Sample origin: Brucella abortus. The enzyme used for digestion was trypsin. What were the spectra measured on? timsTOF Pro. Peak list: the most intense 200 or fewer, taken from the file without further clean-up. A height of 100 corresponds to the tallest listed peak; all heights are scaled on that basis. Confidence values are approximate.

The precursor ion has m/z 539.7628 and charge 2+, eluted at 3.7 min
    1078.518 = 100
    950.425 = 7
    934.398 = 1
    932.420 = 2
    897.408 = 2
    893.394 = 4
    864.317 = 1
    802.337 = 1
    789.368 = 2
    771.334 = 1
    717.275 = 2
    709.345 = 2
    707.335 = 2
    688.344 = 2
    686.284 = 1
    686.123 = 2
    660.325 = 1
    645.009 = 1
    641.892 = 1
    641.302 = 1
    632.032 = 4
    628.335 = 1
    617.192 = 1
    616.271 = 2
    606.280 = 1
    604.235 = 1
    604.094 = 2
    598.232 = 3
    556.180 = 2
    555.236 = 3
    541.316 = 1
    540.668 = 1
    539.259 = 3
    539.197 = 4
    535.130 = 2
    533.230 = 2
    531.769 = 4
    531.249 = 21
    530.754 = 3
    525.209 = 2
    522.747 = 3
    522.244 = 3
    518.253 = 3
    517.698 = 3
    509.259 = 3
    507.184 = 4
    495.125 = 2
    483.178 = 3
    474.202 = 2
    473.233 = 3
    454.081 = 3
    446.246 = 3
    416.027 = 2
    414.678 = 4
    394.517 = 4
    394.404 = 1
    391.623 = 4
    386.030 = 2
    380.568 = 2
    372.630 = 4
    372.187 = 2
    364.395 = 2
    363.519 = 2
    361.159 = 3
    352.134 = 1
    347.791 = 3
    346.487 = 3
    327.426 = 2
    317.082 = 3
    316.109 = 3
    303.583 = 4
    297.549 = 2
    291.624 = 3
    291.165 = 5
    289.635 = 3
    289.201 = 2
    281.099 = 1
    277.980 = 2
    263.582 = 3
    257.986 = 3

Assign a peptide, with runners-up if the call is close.
KGGETWEGSK 99%

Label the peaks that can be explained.
y3 = 291.165; b4 = 372.187; b8-NH3^2+ = 414.678; b5 = 473.233; p-H2O^2+ = 530.754; p-NH3^2+ = 531.249; y5 = 606.280; b6-H2O = 641.302; y6 = 707.335; b7-NH3 = 771.334; y8 = 893.394; b9 = 932.420; y9 = 950.425; p = 1078.518

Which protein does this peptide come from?
Succinate--CoA ligase [ADP-forming] subunit alpha (sucD, Q57AX3), residues 44 to 53.